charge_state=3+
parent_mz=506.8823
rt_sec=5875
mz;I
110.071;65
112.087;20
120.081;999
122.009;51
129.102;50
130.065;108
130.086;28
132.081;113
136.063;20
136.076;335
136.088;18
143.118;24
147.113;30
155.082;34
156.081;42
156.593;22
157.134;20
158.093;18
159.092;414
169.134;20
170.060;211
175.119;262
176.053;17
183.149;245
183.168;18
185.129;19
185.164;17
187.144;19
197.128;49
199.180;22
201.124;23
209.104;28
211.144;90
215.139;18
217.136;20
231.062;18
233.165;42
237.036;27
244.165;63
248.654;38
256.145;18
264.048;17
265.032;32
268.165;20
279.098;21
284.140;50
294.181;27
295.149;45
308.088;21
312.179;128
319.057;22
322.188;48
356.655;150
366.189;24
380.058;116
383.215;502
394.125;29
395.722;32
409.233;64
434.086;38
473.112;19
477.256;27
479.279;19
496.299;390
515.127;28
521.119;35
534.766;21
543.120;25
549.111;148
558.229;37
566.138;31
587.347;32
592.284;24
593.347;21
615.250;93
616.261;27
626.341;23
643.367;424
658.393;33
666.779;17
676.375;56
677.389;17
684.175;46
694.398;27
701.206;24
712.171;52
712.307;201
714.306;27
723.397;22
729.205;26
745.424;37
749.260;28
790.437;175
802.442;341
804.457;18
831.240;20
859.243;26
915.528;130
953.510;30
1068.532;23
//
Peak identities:
175.119  y1 +R
312.179  y2 +H
156.593  y2++
383.215  y3 +A
496.299  y4 +I
248.654  y4++
643.367  y5 +F
322.188  y5++
790.437  y6 +F
395.722  y6++
953.510  y7 +Y
477.256  y7++
1068.532  y8 +D
534.766  y8++
592.284  y9++ +D
666.779  y10++ +C(+45.99)
566.138  b4
729.205  b5 +Y
158.093  y1-NH3
295.149  y2-NH3
366.189  y3-NH3
479.279  y4-NH3
626.341  y5-NH3
308.088  a2
701.206  a5
157.134  IA-CO internal
185.129  IA internal
209.104  AH internal
231.062  DD internal
237.036  C(+45.99)D-CO internal
265.032  C(+45.99)D internal
279.098  DY internal
380.058  C(+45.99)DD internal
394.125  DDY internal
543.120  C(+45.99)DDY internal
110.071  imm H
112.087  imm R-NH3
120.081  imm F
136.076  imm Y
159.092  imm W
First choice: WC(+45.99)DDYFFIAHR
Confidence: firm, 99%
PTMs: methylthio (MMTS) blocking on C2
Calculated monoisotopic mass: 1517.6220 Da
Explained intensity: 58%
Cleavages seen: 10 of 10
Source protein: Oxygen-dependent coproporphyrinogen-III oxidase, mitochondrial (Cpox, Q3B7D0)
Taxon: Rattus norvegicus

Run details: organism=Rattus norvegicus. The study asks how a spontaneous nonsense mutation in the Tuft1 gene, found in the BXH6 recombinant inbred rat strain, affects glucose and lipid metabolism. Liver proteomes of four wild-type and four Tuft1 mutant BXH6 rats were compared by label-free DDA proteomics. Protease: trypsin. Acquired on Orbitrap Exploris 480 with HCD.